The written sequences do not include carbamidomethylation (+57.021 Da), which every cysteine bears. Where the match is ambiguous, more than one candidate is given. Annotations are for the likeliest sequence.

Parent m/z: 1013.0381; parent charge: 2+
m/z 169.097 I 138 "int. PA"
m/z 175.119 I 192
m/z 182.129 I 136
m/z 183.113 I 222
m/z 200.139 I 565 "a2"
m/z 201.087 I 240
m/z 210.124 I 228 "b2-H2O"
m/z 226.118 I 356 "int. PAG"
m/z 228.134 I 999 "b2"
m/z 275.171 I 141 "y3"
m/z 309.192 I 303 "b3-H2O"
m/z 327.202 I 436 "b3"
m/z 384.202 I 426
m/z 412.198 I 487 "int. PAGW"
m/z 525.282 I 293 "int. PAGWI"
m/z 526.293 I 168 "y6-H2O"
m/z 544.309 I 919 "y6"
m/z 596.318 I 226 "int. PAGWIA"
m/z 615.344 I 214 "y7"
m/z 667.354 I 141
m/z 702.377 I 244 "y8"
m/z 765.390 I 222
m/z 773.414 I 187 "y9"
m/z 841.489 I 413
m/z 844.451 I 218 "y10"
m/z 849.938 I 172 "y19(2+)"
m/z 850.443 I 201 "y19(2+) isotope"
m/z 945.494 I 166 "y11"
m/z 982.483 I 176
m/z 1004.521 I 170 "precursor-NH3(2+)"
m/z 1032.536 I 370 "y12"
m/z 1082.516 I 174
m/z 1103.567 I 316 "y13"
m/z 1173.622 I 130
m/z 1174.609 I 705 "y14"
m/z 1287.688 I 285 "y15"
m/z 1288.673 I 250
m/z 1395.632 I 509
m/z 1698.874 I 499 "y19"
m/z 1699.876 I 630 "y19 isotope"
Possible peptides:
* QVVPAGWIAASTAASAPTAAGK (0.99)
Elemental formula: C90H145N25O28 | Intensity explained: 75% | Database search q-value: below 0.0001 | Protein's organism: Ruegeria pomeroyi | Residues the ladder does not order: Q1-V2, P4-W7, P17-A19, A20-K22

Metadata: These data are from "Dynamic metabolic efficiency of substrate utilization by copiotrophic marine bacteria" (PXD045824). Species listed for the study: Alteromonas macleodii and Ruegeria pomeroyi DSS-3. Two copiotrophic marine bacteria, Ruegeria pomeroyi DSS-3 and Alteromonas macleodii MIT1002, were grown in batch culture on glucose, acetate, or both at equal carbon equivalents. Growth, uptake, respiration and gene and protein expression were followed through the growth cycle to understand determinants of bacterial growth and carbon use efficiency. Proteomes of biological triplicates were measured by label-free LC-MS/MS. The protein sample was treated with trypsin for digestion. Acquisition was done on Orbitrap Fusion.